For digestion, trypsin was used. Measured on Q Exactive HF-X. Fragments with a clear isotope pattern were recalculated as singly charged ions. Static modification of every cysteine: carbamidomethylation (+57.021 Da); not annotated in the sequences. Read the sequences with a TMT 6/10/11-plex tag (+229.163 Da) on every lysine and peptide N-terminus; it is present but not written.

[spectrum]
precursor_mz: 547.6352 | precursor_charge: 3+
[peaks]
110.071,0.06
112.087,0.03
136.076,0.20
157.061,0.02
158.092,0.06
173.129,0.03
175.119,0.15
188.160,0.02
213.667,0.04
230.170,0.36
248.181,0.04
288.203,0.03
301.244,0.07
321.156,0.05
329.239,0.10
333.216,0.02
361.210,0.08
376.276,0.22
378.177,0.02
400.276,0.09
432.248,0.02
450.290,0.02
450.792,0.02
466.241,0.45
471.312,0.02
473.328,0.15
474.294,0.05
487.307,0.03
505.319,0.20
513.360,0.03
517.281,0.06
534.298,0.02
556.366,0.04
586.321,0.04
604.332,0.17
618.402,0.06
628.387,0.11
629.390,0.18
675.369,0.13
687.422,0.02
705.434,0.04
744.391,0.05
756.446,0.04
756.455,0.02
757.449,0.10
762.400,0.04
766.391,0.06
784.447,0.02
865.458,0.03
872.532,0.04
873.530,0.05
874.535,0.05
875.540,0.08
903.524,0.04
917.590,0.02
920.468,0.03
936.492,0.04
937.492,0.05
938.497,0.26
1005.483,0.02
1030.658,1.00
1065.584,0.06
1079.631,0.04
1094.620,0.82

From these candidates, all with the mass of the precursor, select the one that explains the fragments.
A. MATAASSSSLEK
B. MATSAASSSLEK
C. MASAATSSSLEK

Select A (MATAASSSSLEK). In terms of matched b and y ions, the counts are 9 for A, 7 for B and 7 for C.

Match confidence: almost certain
Interpreted peaks: cleaved tag at 230.170; y1 at 376.276; y2 at 505.319; b4 at 604.332; b5 at 675.369; b1 at 361.210; y3 at 618.402; b6-H2O at 744.391; b6 at 762.400; y4 at 705.434; b4-H2O at 586.321; y2-H2O at 487.307; b2 at 432.248; a1 at 333.216; b9-H2O at 1005.483; y4-H2O at 687.422